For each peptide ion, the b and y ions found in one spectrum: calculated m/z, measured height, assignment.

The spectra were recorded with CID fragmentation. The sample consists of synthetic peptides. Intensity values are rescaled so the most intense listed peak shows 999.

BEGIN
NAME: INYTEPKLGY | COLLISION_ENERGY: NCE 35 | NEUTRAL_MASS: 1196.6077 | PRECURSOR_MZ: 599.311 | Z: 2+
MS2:
182.081 = 30 [y1]
228.134 = 280 [b2]
239.103 = 50 [y2]
352.187 = 20 [y3]
391.198 = 240 [b3]
480.282 = 30 [y4]
485.748 = 130 [y8^2+]
492.245 = 100 [b4]
508.774 = 40 [b9^2+]
542.769 = 50 [y9^2+]
577.334 = 999 [y5]
621.288 = 220 [b5]
706.377 = 350 [y6]
807.425 = 709 [y7]
846.436 = 30 [b7]
959.520 = 100 [b8]
970.488 = 719 [y8]
1016.541 = 90 [b9]
1084.531 = 70 [y9]
END

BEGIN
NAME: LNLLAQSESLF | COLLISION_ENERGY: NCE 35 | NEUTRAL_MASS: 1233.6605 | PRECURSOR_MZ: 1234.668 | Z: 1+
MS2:
495.245 = 20 [y4]
525.340 = 20 [b5]
653.398 = 100 [b6]
710.336 = 80 [y6]
740.430 = 90 [b7]
781.373 = 70 [y7]
869.473 = 170 [b8]
894.457 = 30 [y8]
956.505 = 240 [b9]
1007.541 = 60 [y9]
1069.589 = 999 [b10]
1121.584 = 10 [y10]
END

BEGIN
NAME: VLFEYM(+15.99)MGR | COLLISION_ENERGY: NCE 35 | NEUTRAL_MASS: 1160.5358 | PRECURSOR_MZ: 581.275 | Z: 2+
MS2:
213.160 = 200 [b2]
232.140 = 40 [y2]
337.143 = 10 [y5^2+]
360.228 = 70 [b3]
363.181 = 100 [y3]
475.199 = 999 [y7^2+]
489.271 = 90 [b4]
510.216 = 130 [y4]
531.741 = 130 [y8^2+]
652.334 = 50 [b5]
673.280 = 380 [y5]
799.370 = 50 [b6]
802.322 = 290 [y6]
930.410 = 30 [b7]
949.391 = 889 [y7]
987.431 = 20 [b8]
1062.475 = 20 [y8]
END

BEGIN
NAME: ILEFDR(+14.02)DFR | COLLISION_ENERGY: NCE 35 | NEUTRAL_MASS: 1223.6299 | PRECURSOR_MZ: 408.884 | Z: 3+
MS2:
227.175 = 110 [b2]
322.187 = 90 [y2]
356.218 = 10 [b3]
435.217 = 50 [y6^2+]
452.232 = 20 [b7^2+]
499.738 = 999 [y7^2+]
556.280 = 330 [y8^2+]
END

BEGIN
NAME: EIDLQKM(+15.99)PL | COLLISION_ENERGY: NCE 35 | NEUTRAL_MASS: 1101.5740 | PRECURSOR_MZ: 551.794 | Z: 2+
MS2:
229.155 = 999 [y2]
243.134 = 110 [b2]
358.161 = 100 [b3]
373.217 = 70 [y6^2+]
376.190 = 120 [y3]
430.731 = 70 [y7^2+]
437.721 = 60 [b7^2+]
471.245 = 120 [b4]
486.247 = 280 [b8^2+]
504.285 = 500 [y4]
599.304 = 110 [b5]
632.344 = 370 [y5]
727.398 = 90 [b6]
745.428 = 100 [y6]
860.455 = 290 [y7]
874.434 = 749 [b7]
971.487 = 40 [b8]
END

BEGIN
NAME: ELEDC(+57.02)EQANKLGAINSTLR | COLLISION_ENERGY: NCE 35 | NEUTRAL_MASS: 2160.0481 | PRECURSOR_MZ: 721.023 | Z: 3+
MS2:
243.134 = 30 [b2]
288.203 = 40 [y2]
352.208 = 40 [y6^2+]
372.177 = 40 [b3]
387.727 = 30 [y7^2+]
389.251 = 80 [y3]
416.238 = 50 [y8^2+]
472.780 = 60 [y9^2+]
476.283 = 300 [y4]
487.203 = 30 [b4]
536.827 = 160 [y10^2+]
590.326 = 999 [y5]
593.849 = 250 [y11^2+]
609.259 = 130 [b10^2+]
629.367 = 230 [y12^2+]
647.234 = 70 [b5]
665.801 = 180 [b11^2+]
693.397 = 150 [y13^2+]
694.312 = 220 [b12^2+]
703.410 = 789 [y6]
729.830 = 90 [b13^2+]
757.918 = 230 [y14^2+]
774.447 = 260 [y7]
776.277 = 50 [b6]
786.372 = 210 [b14^2+]
831.468 = 929 [y8]
837.933 = 90 [y15^2+]
843.394 = 110 [b15^2+]
886.910 = 110 [b16^2+]
895.447 = 390 [y16^2+]
904.335 = 50 [b7]
937.433 = 60 [b17^2+]
944.552 = 140 [y9]
959.968 = 559 [y17^2+]
975.372 = 70 [b8]
993.975 = 20 [b18^2+]
1016.510 = 20 [y18^2+]
1072.647 = 60 [y10]
1089.415 = 50 [b9]
1217.510 = 50 [b10]
1330.594 = 10 [b11]
END

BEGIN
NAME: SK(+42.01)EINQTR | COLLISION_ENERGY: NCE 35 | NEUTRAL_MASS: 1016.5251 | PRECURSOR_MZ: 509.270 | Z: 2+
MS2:
175.119 = 50 [y1]
258.145 = 420 [b2]
276.167 = 140 [y2]
387.187 = 390 [b3]
404.225 = 110 [y3]
465.754 = 70 [y7^2+]
500.271 = 440 [b4]
518.268 = 360 [y4]
614.314 = 50 [b5]
631.352 = 410 [y5]
742.373 = 90 [b6]
760.395 = 999 [y6]
843.421 = 40 [b7]
END

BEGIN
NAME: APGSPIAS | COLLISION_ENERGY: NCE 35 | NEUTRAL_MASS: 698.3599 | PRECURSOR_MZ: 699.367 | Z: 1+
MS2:
313.151 = 100 [b4]
387.224 = 789 [y4]
410.203 = 50 [b5]
474.256 = 60 [y5]
523.287 = 519 [b6]
531.277 = 50 [y6]
594.325 = 999 [b7]
628.330 = 220 [y7]
END

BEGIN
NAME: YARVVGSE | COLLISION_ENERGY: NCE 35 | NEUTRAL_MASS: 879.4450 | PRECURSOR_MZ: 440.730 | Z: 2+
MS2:
148.060 = 360 [y1]
235.108 = 270 [b2]
292.114 = 340 [y3]
295.176 = 20 [b5^2+]
323.687 = 20 [b6^2+]
359.198 = 60 [y7^2+]
367.203 = 70 [b7^2+]
391.209 = 220 [b3]
490.277 = 280 [b4]
589.346 = 999 [b5]
646.367 = 519 [b6]
717.389 = 60 [y7]
733.399 = 529 [b7]
END

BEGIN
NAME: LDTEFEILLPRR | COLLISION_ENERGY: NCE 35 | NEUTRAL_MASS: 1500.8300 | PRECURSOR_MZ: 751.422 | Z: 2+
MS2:
384.266 = 20 [y6^2+]
428.273 = 40 [y3]
522.322 = 80 [y8^2+]
541.357 = 20 [y4]
586.843 = 20 [y9^2+]
637.367 = 999 [y10^2+]
654.441 = 30 [y5]
694.880 = 10 [y11^2+]
735.320 = 20 [b6]
767.525 = 30 [y6]
848.404 = 20 [b7]
961.488 = 10 [b8]
1327.726 = 30 [b11]
END

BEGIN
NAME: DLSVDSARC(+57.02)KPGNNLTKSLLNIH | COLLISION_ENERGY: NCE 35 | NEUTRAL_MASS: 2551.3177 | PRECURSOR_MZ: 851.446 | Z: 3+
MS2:
269.161 = 20 [y2]
316.150 = 10 [b3]
383.204 = 30 [y3]
496.288 = 20 [y4]
502.727 = 20 [b9^2+]
576.840 = 10 [y10^2+]
609.372 = 30 [y5]
617.278 = 10 [b6]
633.862 = 20 [y11^2+]
643.812 = 20 [b12^2+]
696.404 = 50 [y6]
700.833 = 10 [b13^2+]
710.899 = 130 [y13^2+]
757.854 = 50 [b14^2+]
774.946 = 20 [y14^2+]
814.396 = 80 [b15^2+]
824.499 = 120 [y7]
844.416 = 20 [b8]
854.962 = 40 [y15^2+]
864.920 = 10 [b16^2+]
925.547 = 80 [y8]
928.968 = 110 [b17^2+]
933.012 = 20 [y16^2+]
968.531 = 30 [y17^2+]
972.484 = 20 [b18^2+]
1004.447 = 30 [b9]
1012.047 = 110 [y18^2+]
1029.026 = 90 [b19^2+]
1038.631 = 40 [y9]
1069.560 = 90 [y19^2+]
1085.568 = 210 [b20^2+]
1119.095 = 20 [y20^2+]
1132.542 = 160 [b10]
1142.589 = 220 [b21^2+]
1152.674 = 30 [y10]
1162.611 = 70 [y21^2+]
1199.131 = 999 [b22^2+]
1266.716 = 30 [y11]
1420.791 = 20 [y13]
END

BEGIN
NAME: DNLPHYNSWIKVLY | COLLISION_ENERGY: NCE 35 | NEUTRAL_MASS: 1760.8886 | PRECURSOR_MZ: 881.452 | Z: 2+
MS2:
295.165 = 10 [y2]
343.161 = 10 [b3]
454.766 = 20 [y7^2+]
522.329 = 80 [y4]
577.273 = 20 [b5]
635.413 = 30 [y5]
661.848 = 10 [y10^2+]
684.838 = 50 [b11^2+]
710.375 = 280 [y11^2+]
734.373 = 639 [b12^2+]
740.336 = 40 [b6]
766.917 = 30 [y12^2+]
790.915 = 999 [b13^2+]
821.492 = 20 [y6]
823.938 = 150 [y13^2+]
854.379 = 50 [b7]
908.524 = 20 [y7]
941.411 = 40 [b8]
1022.567 = 30 [y8]
1127.490 = 100 [b9]
1185.630 = 40 [y9]
1240.575 = 509 [b10]
1322.689 = 10 [y10]
1368.670 = 70 [b11]
1419.742 = 70 [y11]
1467.738 = 10 [b12]
END

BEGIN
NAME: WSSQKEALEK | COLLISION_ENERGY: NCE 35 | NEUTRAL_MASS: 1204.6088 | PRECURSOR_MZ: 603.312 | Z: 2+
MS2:
274.119 = 190 [b2]
276.155 = 210 [y2]
295.163 = 10 [y5^2+]
361.151 = 30 [b3]
389.239 = 160 [y3]
423.240 = 40 [y7^2+]
460.277 = 490 [y4]
465.738 = 20 [b8^2+]
466.756 = 999 [y8^2+]
489.209 = 110 [b4]
510.272 = 979 [y9^2+]
530.259 = 60 [b9^2+]
589.319 = 420 [y5]
617.304 = 50 [b5]
717.414 = 410 [y6]
746.347 = 170 [b6]
817.384 = 90 [b7]
845.473 = 250 [y7]
930.468 = 320 [b8]
932.505 = 759 [y8]
1019.537 = 280 [y9]
1059.510 = 470 [b9]
END